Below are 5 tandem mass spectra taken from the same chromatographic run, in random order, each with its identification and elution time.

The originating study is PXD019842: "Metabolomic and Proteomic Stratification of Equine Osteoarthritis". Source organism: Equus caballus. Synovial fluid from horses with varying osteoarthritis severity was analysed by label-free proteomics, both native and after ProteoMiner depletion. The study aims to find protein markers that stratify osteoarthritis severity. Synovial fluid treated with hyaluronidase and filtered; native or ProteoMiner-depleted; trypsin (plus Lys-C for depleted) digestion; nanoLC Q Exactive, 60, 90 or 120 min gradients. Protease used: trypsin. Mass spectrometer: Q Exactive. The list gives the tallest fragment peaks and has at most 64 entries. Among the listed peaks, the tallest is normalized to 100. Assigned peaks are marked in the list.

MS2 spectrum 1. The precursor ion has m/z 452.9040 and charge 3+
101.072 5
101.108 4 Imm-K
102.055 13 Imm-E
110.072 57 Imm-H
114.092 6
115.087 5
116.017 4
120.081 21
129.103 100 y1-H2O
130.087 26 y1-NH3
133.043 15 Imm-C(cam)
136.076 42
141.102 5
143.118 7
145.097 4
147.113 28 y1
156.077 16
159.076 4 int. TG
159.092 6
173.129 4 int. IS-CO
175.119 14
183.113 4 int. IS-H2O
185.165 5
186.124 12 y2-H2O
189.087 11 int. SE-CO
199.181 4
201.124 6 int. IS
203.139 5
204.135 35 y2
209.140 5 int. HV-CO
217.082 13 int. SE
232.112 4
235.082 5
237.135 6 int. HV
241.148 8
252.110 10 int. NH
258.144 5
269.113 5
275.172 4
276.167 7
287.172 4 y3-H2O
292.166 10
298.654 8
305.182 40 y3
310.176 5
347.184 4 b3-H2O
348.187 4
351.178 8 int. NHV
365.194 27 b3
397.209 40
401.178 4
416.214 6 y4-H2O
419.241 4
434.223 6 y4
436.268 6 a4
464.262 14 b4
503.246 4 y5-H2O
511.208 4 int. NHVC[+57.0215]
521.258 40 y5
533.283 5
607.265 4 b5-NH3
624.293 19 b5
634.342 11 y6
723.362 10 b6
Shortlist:
#1 LNHVC[+57.0215]VISETGK (confident, 99%)
RT (min): 32.6

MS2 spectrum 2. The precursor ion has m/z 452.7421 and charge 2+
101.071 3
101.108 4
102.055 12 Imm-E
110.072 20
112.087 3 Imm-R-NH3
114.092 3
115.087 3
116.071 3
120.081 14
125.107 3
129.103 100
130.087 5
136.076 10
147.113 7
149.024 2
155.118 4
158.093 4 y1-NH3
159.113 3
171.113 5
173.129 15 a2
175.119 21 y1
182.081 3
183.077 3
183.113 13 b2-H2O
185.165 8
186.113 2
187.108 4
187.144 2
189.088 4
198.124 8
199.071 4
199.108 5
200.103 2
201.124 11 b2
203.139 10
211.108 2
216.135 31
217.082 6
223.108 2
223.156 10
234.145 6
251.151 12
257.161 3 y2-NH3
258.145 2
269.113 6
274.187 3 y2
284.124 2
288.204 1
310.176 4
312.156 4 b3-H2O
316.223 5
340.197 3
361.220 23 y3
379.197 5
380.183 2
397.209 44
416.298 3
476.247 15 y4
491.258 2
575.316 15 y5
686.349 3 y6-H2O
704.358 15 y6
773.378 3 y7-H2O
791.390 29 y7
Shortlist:
#1 LSEVDSVR (confident, 99%)
RT (min): 27.3

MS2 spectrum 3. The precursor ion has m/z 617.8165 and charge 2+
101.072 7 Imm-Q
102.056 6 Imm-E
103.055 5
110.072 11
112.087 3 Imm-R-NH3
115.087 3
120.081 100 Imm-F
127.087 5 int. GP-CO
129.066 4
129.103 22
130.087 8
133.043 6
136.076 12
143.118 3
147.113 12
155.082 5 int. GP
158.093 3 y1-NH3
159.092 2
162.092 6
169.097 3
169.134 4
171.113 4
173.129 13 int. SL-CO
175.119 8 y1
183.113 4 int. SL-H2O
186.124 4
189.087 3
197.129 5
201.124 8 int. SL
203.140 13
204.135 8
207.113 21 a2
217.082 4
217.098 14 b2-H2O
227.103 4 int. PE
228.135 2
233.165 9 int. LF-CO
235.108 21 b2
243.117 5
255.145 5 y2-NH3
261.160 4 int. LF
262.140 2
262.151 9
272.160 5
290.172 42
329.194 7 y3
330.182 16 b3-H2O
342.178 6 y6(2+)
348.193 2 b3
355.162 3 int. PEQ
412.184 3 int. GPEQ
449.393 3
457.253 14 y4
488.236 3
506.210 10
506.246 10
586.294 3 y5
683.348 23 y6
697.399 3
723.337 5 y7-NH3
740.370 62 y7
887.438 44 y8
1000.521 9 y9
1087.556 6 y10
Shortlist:
#1 FSLFGPEQGPR (confident, 99%)
RT (min): 55.6

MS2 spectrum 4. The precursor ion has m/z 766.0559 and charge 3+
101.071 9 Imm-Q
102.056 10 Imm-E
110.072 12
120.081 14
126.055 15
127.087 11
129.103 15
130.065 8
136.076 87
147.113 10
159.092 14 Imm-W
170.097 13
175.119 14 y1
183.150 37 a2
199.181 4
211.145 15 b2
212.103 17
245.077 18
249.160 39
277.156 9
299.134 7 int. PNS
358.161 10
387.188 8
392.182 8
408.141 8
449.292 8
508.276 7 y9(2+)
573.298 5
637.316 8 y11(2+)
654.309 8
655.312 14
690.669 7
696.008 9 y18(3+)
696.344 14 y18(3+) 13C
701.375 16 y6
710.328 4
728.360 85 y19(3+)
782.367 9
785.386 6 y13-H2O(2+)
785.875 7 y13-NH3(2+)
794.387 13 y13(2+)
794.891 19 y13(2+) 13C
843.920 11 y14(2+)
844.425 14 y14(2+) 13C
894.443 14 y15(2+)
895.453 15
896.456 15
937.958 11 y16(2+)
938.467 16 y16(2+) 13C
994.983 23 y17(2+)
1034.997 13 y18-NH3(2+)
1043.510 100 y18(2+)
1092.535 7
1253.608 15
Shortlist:
#1 IPPNSTVQWEEASRPWVSGR (confident, 99%)
RT (min): 55.0

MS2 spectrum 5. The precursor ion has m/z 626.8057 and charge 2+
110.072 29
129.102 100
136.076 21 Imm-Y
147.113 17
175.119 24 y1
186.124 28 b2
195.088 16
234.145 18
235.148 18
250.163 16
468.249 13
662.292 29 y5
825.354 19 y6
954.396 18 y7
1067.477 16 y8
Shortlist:
#1 GKLEYPTC[+57.0215]ER (confident, 99%)
RT (min): 28.5